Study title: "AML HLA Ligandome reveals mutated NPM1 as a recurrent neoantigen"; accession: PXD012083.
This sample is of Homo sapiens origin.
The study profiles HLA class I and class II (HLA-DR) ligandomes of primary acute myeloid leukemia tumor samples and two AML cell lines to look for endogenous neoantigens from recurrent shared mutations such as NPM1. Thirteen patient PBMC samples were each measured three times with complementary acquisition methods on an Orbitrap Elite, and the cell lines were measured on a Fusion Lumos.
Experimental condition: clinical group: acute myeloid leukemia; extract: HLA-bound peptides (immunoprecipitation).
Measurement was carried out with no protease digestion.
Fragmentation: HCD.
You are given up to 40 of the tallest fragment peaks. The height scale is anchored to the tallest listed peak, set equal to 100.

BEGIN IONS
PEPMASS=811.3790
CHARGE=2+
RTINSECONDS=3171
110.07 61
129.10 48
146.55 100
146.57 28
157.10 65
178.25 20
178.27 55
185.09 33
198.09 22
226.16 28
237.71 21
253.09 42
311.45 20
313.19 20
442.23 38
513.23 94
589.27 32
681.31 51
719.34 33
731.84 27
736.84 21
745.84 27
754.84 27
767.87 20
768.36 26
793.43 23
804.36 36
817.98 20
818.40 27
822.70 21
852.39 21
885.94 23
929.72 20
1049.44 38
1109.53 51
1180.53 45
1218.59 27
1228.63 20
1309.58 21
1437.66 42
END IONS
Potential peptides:
1. SPKEYNVYQHDEL (confidence 99%)
Cleavages seen: 9 of 12; Source protein: Peptidyl-prolyl cis-trans isomerase FKBP7 (FKBP7, Q9Y680); Location: 210-222; Taxon: Homo sapiens; Observed mass: 1620.743 Da; Order taken from the database: Y5-N6, Y8-Q9, H10-D11
Ion assignments: 513.23 (y4); 157.10 (a2); 110.07 (immonium H); 681.31 (b11 2+); 1109.53 (b9); 1180.53 (y9); 1437.66 (y11); 253.09 (int(HD)); 442.23 (b4); 804.36 (y6); 719.34 (b6); 185.09 (b2); 226.16 (int(PK)); 745.84 (b12 2+); 818.40 (b7); 1309.58 (y10); 767.87 (y12 2+); 313.19 (b3)